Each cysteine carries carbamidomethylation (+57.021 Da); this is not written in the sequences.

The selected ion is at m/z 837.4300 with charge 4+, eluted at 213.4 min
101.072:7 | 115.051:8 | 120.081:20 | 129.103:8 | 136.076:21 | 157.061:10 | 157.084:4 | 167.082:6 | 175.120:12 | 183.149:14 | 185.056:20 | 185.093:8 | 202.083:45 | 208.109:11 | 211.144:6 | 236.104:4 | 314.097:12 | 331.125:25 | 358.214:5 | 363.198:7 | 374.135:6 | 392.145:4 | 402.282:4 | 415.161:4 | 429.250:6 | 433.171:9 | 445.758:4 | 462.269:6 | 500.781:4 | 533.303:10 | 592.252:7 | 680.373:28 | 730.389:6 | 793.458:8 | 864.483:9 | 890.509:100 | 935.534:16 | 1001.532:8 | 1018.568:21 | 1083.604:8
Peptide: SNEFDYPSVGQLAHKLAENNIQPIFAVTSR as its M+1 isotope
Conf.: probable
Mods: none
Theoretical neutral mass: 3344.6790 Da
Bonds covered: 10 of 29
Protein match: Integrin beta-2 (ITGB2, P05107)
Location: 296-325
Identified fragments: 890.509 [y_8] | 202.083 [b_2] | 680.373 [y_6] | 331.125 [b_3] | 1018.568 [y_9] | 136.076 [immonium Y] | 185.056 [b_2-NH3] | 120.081 [immonium F] | 183.149 [internal PI-CO] | 175.120 [y_1] | 314.097 [b_3-NH3] | 533.303 [y_5] | 793.458 [y_7] | 185.093 [internal PS] | 101.072 [immonium Q] | 363.198 [y_3] | 429.250 [internal PIFA] | 374.135 [internal EFD-H2O] | 462.269 [y_4] | 167.082 [internal PS-H2O] | 211.144 [internal PI] | 358.214 [internal PIF] | 392.145 [internal EFD] | 500.781 [y_9-H2O++] | 445.758 [y_8++]

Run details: The sample is from Homo sapiens. Sample conditions: material: peripheral blood mononuclear cells; treatment: untreated control; extract: cytoplasmic proteins; method: LC-MS/MS, Q Exactive. Cleavage enzyme: trypsin. Fragmentation | HCD.